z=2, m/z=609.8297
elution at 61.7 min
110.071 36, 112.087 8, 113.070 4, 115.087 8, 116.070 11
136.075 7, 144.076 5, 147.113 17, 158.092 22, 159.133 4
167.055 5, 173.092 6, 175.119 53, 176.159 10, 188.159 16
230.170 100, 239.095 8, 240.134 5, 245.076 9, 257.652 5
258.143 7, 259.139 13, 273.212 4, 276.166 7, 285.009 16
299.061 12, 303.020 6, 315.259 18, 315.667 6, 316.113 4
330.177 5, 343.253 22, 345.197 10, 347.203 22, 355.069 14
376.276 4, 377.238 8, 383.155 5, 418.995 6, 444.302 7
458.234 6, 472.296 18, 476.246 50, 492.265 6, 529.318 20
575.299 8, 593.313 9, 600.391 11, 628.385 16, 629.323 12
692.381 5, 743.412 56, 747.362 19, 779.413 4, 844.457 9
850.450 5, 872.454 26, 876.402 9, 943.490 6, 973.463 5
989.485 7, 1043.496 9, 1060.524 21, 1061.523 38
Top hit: [TMT6plex]-LEGVDEATR
How sure: 0.99
Modifications: a TMT 6/10/11-plex tag on the N-terminus | Calculated mass: 1217.6455 Da | Bonds covered: 8 of 8 | Measured neutral mass: 1217.645 Da
Annotated peaks: 112.087 [immonium R-NH3] | 158.092 [y1-NH3] | 173.092 [int AT] | 175.119 [y1] | 230.170 [whole tag] | 245.076 [int DE] | 259.139 [y2-NH3] | 276.166 [y2] | 315.259 [a1] | 316.113 [int DEA] | 330.177 [y3-NH3] | 343.253 [b1] | 347.203 [y3] | 444.302 [a2] | 458.234 [y4-H2O] | 472.296 [b2] | 476.246 [y4] | 529.318 [b3] | 600.391 [a4] | 628.385 [b4] | 743.412 [b5] | 747.362 [y7] | 844.457 [a6] | 872.454 [b6] | 876.402 [y8] | 943.490 [b7]

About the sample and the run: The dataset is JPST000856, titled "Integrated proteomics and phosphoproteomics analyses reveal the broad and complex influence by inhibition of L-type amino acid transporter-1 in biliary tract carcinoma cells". The sample was sourced from Homo sapiens. Protease: trypsin. The instrument used was Q Exactive.